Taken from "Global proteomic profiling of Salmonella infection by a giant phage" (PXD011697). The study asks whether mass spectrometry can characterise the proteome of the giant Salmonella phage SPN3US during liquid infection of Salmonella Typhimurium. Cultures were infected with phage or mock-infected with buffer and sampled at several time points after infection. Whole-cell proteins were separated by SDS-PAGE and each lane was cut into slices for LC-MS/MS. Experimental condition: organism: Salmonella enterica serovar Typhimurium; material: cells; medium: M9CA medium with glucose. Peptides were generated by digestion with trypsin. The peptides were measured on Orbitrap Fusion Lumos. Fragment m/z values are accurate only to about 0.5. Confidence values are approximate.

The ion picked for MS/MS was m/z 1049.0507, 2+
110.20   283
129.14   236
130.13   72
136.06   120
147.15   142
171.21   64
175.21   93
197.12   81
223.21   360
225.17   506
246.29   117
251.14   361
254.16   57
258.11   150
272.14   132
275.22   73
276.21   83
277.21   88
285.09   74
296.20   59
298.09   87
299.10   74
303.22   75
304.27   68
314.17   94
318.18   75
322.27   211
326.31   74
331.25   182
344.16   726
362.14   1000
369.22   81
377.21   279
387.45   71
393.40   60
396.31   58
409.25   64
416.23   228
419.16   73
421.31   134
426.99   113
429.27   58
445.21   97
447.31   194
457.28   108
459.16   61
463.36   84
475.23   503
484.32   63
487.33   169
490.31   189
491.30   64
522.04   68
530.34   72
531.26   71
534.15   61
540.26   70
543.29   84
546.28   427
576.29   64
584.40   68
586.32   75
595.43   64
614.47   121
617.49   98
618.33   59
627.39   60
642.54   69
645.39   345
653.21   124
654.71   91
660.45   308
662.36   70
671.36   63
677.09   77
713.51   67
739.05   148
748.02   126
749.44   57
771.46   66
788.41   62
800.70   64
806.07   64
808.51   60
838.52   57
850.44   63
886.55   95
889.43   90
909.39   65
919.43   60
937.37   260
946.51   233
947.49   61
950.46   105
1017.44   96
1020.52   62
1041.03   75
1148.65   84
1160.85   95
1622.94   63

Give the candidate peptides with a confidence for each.
SHHIAVYEITGTQGLLTEK
P(correct): 99%

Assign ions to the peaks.
y1 147.15
y2 276.21
y3 377.21
y4 490.31
y6 660.45
y7 788.41
y8 889.43
y9 946.51
y11 1160.85
y15 1622.94
b2 225.17
b3 362.14
b4 475.23
b5 546.28
b6 645.39
b7 808.51
b8 937.37
b14 2+ 748.02
y1-H2O 129.14
y2-H2O 258.11
y5-NH3 586.32
y7-NH3 771.46
b3-H2O 344.16
b4-H2O 457.28
b6-H2O 627.39
b8-H2O 919.43
a2 197.12
a4 447.31
a8 909.39
imm. H 110.20
imm. Y 136.06
y4 M+1 491.30
y9 M+1 947.49